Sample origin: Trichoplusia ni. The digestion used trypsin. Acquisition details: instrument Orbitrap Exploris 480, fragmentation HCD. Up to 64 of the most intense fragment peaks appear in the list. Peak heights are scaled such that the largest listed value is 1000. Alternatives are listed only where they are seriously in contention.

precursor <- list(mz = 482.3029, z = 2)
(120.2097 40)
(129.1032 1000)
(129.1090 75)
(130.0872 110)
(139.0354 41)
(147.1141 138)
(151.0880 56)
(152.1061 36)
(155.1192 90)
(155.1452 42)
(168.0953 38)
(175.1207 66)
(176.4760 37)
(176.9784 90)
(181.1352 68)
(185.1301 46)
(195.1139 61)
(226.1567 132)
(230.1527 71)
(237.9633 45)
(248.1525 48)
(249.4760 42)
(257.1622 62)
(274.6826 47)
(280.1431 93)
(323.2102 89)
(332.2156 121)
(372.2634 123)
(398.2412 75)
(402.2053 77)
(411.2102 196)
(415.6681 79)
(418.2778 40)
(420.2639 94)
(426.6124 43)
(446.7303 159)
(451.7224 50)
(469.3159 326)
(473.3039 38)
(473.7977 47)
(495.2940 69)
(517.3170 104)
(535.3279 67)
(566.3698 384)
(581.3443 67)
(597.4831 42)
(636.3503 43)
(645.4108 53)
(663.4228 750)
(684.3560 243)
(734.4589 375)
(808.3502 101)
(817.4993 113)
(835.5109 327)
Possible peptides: {"KTAPPPPKK": 0.99}
Modified residues: none
Formula: C45H78N12O11
Source protein: 60S ribosomal protein L4 (LOC113508986, A0A7E5X5U8)
Taxon: Trichoplusia ni
Neutral mass: 962.591 Da
Order not shown by the fragments: P7-K8
Peak identities:
(120.2097 40) [?]
(129.1032 1000) [y1-H2O]
(129.1090 75) [?]
(130.0872 110) [y1-NH3]
(139.0354 41) [?]
(147.1141 138) [y1]
(151.0880 56) [?]
(152.1061 36) [?]
(155.1192 90) [?]
(155.1452 42) [?]
(168.0953 38) [?]
(175.1207 66) [?]
(176.4760 37) [?]
(176.9784 90) [?]
(181.1352 68) [?]
(185.1301 46) [?]
(195.1139 61) [int. PP]
(226.1567 132) [int. PK]
(230.1527 71) [b2]
(237.9633 45) [?]
(248.1525 48) [b5^2]
(249.4760 42) [?]
(257.1622 62) [?]
(274.6826 47) [?]
(280.1431 93) [?]
(323.2102 89) [int. PPK]
(332.2156 121) [y6^2]
(372.2634 123) [y3]
(398.2412 75) [b4]
(402.2053 77) [?]
(411.2102 196) [?]
(415.6681 79) [?]
(418.2778 40) [?]
(420.2639 94) [int. PPPK]
(426.6124 43) [?]
(446.7303 159) [?]
(451.7224 50) [?]
(469.3159 326) [y4]
(473.3039 38) [precursor-H2O^2]
(473.7977 47) [precursor-NH3^2]
(495.2940 69) [b5]
(517.3170 104) [int. PPPPK]
(535.3279 67) [?]
(566.3698 384) [y5]
(581.3443 67) [?]
(597.4831 42) [?]
(636.3503 43) [?]
(645.4108 53) [?]
(663.4228 750) [y6]
(684.3560 243) [?]
(734.4589 375) [y7]
(808.3502 101) [?]
(817.4993 113) [b8]
(835.5109 327) [y8]